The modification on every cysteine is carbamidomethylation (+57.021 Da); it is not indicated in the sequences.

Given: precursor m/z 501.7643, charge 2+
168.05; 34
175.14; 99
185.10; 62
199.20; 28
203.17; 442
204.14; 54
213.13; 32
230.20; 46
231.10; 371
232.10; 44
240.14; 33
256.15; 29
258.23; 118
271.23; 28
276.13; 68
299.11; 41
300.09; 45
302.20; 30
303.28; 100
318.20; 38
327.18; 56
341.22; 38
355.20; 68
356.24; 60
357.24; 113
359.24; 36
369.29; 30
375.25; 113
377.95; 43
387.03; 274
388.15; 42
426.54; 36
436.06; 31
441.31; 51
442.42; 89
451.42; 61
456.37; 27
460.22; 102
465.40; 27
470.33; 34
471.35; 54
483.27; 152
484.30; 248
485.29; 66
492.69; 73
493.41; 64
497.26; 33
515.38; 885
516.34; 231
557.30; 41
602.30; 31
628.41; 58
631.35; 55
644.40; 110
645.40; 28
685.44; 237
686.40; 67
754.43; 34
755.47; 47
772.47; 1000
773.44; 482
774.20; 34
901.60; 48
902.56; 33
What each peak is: y_2 (303.28), y_4 (515.38), y_4++ (258.23), y_5 (628.41), y_6 (685.44), y_7 (772.47), y_7++ (387.03), y_8 (901.60), b_2 (231.10), b_3 (318.20), b_4 (375.25), y_4-H2O (497.26), y_7-H2O (754.43), y_7-NH3 (755.47), y_8-H2O++ (442.42), b_2-H2O (213.13), b_3-H2O (300.09), b_4-H2O (357.24), b_5-H2O (470.33), a_2 (203.17), a_6 (557.30), y_4 M+1 (516.34), y_6 M+1 (686.40), y_7 M+1 (773.44), y_8 M+1 (902.56)
Best candidate: TESGIPDRK
Confidence: confident
Lower-ranked matches: none in contention
Mods: none
Calculated mass: 1001.5142 Da
Error: -0.1 ppm
Explained intensity: 69%
Cleavages seen: 6 of 8

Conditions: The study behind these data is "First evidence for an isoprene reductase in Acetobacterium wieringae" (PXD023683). Conditions of this sample: organism: enrichment culture (Acetobacterium wieringae and Comamonas sp.); material: cells; medium: H2/bicarbonate minimal medium; treatment: isoprene; time: 10 days. Proteolysis was carried out with trypsin. Peptides were fragmented with HCD and the spectra were recorded on Orbitrap Fusion Lumos. The fragment scans are low resolution (about ±0.5 m/z).